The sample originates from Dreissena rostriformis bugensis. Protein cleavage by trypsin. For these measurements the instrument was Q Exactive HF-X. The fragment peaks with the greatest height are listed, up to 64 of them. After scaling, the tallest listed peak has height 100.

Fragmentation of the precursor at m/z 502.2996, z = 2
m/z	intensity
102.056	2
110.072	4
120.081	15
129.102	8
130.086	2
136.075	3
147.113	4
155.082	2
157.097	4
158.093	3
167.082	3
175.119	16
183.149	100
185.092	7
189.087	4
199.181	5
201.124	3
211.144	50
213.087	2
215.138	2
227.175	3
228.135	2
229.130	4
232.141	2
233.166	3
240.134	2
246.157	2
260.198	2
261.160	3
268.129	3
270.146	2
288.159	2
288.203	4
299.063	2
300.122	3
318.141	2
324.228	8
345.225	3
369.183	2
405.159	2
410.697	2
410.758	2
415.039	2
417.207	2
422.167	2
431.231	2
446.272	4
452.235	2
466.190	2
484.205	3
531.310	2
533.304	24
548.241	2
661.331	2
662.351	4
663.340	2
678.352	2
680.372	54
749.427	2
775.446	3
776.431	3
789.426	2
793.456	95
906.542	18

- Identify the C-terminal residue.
  R, arginine.

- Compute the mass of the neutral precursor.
  It is 1002.585 Da, since (m/z − 1.00728) × 2 gives that value.

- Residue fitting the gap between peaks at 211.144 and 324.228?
  The spacing comes out at 113.084. That corresponds to leucine or isoleucine (L/I), residue mass 113.084.

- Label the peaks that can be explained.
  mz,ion
175.119,y1 +R
246.157,y2 +A
345.225,y3 +V
446.272,y4 +T
533.304,y5 +S
680.372,y6 +F
793.456,y7 +L
906.542,y8 +I
211.144,b2 +PI
324.228,b3 +L
158.093,y1-NH3
229.130,y2-NH3
663.340,y6-NH3
775.446,y7-H2O
776.431,y7-NH3
183.149,a2
189.087,internal ST
199.181,internal IL-CO
201.124,internal TV
227.175,internal IL
233.166,internal LF-CO
261.160,internal LF
120.081,Imm-F

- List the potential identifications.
  PILFSTVAR [firm, 99%]

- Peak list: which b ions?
  b2 and b3.

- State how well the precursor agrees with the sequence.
  The theoretical value, m/z 502.3004, yields a relative error of -1.6 ppm.

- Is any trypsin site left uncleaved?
  No missed cleavages.

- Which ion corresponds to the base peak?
  The peak at m/z 183.149 is the ion a2, which here means the first 2 residues (PI), charge 1+, minus CO.